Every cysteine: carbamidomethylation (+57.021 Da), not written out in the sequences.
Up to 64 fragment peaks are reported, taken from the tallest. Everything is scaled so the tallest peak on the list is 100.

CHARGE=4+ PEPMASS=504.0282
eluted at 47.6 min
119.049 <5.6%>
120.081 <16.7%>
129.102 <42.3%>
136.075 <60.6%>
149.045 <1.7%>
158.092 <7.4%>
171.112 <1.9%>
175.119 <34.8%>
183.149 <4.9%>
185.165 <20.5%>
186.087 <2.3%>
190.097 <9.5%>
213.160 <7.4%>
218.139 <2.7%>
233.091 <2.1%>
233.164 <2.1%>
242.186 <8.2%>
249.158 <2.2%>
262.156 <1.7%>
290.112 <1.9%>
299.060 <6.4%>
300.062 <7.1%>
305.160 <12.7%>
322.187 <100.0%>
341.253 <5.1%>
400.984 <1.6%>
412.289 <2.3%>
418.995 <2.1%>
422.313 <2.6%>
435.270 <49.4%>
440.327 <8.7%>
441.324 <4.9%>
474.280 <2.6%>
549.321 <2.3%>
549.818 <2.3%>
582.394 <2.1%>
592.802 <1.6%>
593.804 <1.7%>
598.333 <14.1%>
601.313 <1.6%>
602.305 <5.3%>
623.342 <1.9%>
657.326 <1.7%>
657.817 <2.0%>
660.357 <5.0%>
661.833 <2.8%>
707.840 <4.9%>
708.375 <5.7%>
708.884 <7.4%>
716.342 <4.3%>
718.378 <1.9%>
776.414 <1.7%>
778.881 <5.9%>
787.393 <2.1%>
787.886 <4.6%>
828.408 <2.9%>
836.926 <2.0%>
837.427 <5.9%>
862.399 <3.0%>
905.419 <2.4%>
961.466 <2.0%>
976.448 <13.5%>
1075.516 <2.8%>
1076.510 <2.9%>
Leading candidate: VLKVAATEREFGNYLFR (confident)
Mods: none; Explained intensity: 70%; Source protein: Inactive peptidyl-prolyl cis-trans isomerase FKBP6 (FKBP6, O75344); Location: 167-183; Species: Homo sapiens
Ion assignments:
- 120.081: immonium F
- 136.075: immonium Y
- 158.092: y(1)-NH3+
- 171.112: int. VA
- 175.119: y(1)+
- 185.165: a(2)+
- 213.160: b(2)+
- 218.139: y(3)++
- 242.186: int. LK
- 305.160: y(2)-NH3+
- 322.187: y(2)+
- 341.253: b(3)+
- 412.289: int. LKVA
- 422.313: b(4)-H2O+
- 435.270: y(3)+
- 440.327: b(4)+
- 549.321: b(10)++
- 549.818: b(10)++ M+1
- 582.394: b(6)+
- 592.802: y(9)-NH3++
- 598.333: y(4)+
- 601.313: y(9)++
- 657.326: y(10)-NH3++
- 707.840: y(11)-NH3++
- 708.375: b(13)++
- 716.342: y(11)++
- 778.881: y(13)-NH3++
- 787.393: y(13)++
- 828.408: y(14)-NH3++
- 836.926: y(14)++

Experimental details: Sample source (organism): Homo sapiens. The digestion used trypsin. Fragmentation: HCD.